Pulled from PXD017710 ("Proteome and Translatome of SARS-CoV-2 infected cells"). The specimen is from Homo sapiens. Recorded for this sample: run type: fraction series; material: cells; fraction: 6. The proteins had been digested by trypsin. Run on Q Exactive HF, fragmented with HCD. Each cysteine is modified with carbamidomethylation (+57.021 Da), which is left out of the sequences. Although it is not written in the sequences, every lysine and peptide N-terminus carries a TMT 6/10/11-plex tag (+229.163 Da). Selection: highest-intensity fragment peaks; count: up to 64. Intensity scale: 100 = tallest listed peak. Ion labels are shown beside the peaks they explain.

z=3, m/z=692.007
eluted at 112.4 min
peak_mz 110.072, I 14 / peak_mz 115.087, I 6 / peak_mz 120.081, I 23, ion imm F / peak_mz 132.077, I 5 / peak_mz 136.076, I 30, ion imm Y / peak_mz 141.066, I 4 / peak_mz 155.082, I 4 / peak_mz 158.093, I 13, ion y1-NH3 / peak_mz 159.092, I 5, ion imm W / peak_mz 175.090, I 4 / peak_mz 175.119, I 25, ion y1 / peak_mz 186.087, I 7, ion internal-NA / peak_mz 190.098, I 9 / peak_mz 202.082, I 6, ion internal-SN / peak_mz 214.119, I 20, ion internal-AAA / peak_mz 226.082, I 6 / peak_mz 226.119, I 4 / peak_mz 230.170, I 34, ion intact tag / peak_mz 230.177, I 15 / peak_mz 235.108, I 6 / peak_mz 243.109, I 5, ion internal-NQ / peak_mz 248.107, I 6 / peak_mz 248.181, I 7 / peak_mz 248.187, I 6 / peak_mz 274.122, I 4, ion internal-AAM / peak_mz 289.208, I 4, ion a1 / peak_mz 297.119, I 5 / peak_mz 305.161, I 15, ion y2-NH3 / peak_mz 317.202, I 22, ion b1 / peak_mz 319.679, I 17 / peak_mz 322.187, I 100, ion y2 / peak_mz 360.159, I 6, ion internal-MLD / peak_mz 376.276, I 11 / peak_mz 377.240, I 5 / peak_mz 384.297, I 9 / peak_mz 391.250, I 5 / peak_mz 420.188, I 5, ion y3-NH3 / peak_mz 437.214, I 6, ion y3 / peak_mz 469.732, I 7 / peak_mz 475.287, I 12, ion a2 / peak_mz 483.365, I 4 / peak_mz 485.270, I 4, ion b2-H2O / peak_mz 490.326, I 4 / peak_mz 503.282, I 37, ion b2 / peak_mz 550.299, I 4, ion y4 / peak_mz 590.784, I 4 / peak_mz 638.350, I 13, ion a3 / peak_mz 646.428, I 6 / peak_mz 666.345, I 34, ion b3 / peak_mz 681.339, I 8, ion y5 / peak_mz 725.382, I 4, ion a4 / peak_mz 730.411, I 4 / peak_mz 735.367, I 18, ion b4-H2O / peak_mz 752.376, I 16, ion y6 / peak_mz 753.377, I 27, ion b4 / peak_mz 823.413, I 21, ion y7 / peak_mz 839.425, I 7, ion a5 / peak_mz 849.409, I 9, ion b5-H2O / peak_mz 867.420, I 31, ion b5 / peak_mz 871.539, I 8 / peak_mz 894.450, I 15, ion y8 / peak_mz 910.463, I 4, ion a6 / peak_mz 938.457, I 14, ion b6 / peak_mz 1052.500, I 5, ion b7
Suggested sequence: SWYSNANQAAAMLDFR, 99%
Chemical formula: C89[13C]4H137N24[15N]O27S
Theoretical neutral mass: 2072.9941 Da
Intensity explained: 77%
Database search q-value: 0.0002
Organism: Homo sapiens
Residues the ladder does not order: none